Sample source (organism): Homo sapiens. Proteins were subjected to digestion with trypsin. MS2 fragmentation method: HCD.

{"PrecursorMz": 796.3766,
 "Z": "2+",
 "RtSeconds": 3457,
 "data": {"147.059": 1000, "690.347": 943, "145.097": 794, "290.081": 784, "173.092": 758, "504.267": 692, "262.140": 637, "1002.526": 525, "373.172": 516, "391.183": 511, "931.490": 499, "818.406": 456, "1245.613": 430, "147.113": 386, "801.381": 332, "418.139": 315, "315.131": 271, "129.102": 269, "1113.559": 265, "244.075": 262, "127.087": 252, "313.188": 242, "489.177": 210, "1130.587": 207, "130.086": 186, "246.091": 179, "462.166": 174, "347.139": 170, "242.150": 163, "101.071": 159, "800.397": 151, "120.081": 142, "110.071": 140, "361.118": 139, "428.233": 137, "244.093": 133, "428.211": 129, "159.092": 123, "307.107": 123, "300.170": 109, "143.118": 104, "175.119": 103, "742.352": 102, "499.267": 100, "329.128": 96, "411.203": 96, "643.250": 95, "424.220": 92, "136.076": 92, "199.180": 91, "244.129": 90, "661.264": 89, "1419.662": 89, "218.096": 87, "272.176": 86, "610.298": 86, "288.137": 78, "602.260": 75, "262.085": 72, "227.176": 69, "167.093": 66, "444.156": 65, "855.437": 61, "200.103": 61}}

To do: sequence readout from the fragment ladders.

Precursor m/z = 796.3766, charge = 2+, neutral mass = 1590.739 Da.

y ions, from the C-terminus, starting at water plus a proton (19.018):
y1 147.113: +128.095 = K
y2 262.140: +115.027 = D
y3 391.183: +129.043 = E
y4 504.267: +113.084 = L/I
y5 690.347: +186.080 = W
y6 818.406: +128.059 = Q
y7 931.490: +113.084 = L/I
y8 1002.526: +71.036 = A
y9 1130.587: +128.061 = Q
y10 1245.613: +115.026 = D
The last y ion falls 346.13 short of MH+, which corresponds to residues not identified by this step

The b ladder begins at 1.007 (a proton) and is read from the N-terminus:
b(n) 347.139: +346.132 = residues not identified by this step
b(n) 462.166: +115.027 = D
b(n) 661.264: +199.098 = possibly A + Q

Reading, N- to C-terminus: <gap 346.132>DQALQWLEDK (unresolved stretches are given as masses). L stands for leucine or isoleucine, which have the same mass.

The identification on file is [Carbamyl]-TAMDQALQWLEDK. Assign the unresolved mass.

346.132 Da is [Carbamyl]-TAM, whose residues add up to 346.131.
The peptide's calculated mass is 1590.735 Da.

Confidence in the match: firm
Assignments:
imm Q	101.07
y1-H2O	129.10
y1-NH3	130.09
y1	147.11
imm W	159.09
internal-QA	200.10
internal-LQ	242.15
internal-DQ	244.09
y2-H2O	244.13
y2	262.14
internal-WL-CO	272.18
internal-WL	300.17
internal-QAL	313.19
internal-DQA	315.13
b3-H2O	329.13
b3	347.14
y3-H2O	373.17
y3	391.18
internal-LQW	428.23
b4-H2O	444.16
b4	462.17
internal-ALQW	499.27
y4	504.27
b6-H2O	643.25
b6	661.26
y5	690.35
y6-H2O	800.40
y6-NH3	801.38
y6	818.41
y7	931.49
y8	1002.53
y9-NH3	1113.56
y9	1130.59
y10	1245.61